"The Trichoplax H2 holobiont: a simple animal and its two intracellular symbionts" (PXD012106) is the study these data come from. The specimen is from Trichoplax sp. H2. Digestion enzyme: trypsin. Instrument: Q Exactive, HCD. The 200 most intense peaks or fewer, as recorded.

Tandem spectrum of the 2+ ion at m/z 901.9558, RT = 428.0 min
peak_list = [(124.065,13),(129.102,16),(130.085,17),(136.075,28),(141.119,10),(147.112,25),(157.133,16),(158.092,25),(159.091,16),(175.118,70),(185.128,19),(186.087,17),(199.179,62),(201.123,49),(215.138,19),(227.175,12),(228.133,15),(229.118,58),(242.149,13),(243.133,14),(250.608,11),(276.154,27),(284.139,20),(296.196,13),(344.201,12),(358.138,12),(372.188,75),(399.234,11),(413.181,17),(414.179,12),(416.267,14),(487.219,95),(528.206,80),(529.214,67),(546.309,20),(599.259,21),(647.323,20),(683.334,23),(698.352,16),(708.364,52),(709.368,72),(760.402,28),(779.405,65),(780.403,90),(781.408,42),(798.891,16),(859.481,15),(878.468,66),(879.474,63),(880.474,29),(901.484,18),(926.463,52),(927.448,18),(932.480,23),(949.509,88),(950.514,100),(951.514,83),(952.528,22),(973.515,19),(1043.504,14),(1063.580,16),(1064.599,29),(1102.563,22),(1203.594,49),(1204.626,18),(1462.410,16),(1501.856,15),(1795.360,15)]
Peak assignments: 487.219 -> b4, 372.188 -> b3, 1203.594 -> y10, 760.402 -> y6, 276.154 -> y2, 147.112 -> y1, 683.334 -> b6-H2O, 1102.563 -> y9, 647.323 -> y5, 973.515 -> y8, 130.085 -> y1-NH3, 129.102 -> y1-H2O, 859.481 -> y7, 1043.504 -> b9, 344.201 -> a3
Peptide call: [-17.0265]-QFLDLTENVLEEIEK [high, 99%]
Modified residues: cyclisation to pyroglutamate on the N-terminus; Molecular formula: C81H127N17O29; Precursor mass error: -0.8 ppm; Explained intensity: 20%; Cleavages seen: 10 of 14; Measured neutral mass: 1801.897 Da; Order not fixed by the main ion series: Q1-L3, E11-I13